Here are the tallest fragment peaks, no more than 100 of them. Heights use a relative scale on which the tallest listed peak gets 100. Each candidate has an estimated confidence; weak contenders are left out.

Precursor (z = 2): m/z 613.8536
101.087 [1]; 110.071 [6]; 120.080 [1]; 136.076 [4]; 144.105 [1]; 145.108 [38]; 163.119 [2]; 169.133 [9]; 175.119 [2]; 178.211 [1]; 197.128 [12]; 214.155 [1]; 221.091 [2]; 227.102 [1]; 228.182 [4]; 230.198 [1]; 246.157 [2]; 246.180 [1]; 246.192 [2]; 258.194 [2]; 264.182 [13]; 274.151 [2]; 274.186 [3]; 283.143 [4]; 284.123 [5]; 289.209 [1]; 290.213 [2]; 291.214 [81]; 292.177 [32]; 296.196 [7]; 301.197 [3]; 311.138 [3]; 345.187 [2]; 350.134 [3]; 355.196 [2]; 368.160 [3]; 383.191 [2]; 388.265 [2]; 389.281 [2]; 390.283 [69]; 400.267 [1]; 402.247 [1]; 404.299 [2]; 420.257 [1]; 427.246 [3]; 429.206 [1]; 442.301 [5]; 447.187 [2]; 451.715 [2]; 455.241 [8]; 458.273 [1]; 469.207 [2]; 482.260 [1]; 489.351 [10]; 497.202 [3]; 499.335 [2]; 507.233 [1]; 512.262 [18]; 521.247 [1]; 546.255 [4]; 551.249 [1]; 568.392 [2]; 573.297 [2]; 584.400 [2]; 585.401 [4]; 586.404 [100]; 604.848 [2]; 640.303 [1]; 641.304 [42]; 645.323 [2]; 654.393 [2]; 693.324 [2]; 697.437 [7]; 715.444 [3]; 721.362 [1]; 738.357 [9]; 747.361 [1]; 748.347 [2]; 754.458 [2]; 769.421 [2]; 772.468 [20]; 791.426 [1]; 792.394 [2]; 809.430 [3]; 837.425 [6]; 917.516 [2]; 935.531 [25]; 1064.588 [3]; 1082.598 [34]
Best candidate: [iTRAQ4plex]-FYGEPVVK[iTRAQ4plex]
Probability: 0.99
Molecular formula: C54[13C]6H91N11[15N]2O14; Precursor mass error: -2.0 ppm; Share of listed intensity explained: 79%; Bonds covered: 7 of 7; Protein match: Saccharopine dehydrogenase-like oxidoreductase (Sccpdh, Q8R127); Organism: Mus musculus; Measured neutral mass: 1225.693 Da; Order taken from the database: none
Fragment ions: 120.080 imm F, 136.076 imm Y, 145.108 tag ion, 169.133 internal PV-CO, 197.128 internal PV, 221.091 internal YG, 227.102 internal EP, 264.182 a(1)+, 274.186 y(1)-NH3+, 284.123 internal GEP, 291.214 y(1)+, 292.177 b(1)+, 296.196 internal PVV, 350.134 internal YGE, 383.191 internal GEPV, 390.283 y(2)+, 427.246 a(2)+, 447.187 internal YGEP, 455.241 b(2)+, 489.351 y(3)+, 512.262 b(3)+, 568.392 y(4)-H2O+, 586.404 y(4)+, 604.848 p-H2O++, 641.304 b(4)+, 697.437 y(5)-H2O+, 715.444 y(5)+, 738.357 b(5)+, 754.458 y(6)-H2O+, 772.468 y(6)+, 809.430 a(6)+, 837.425 b(6)+, 917.516 y(7)-H2O+, 935.531 y(7)+

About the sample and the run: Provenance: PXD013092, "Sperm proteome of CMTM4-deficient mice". The material is from Mus musculus. Proteins were digested with trypsin. The spectra were recorded on Q Exactive.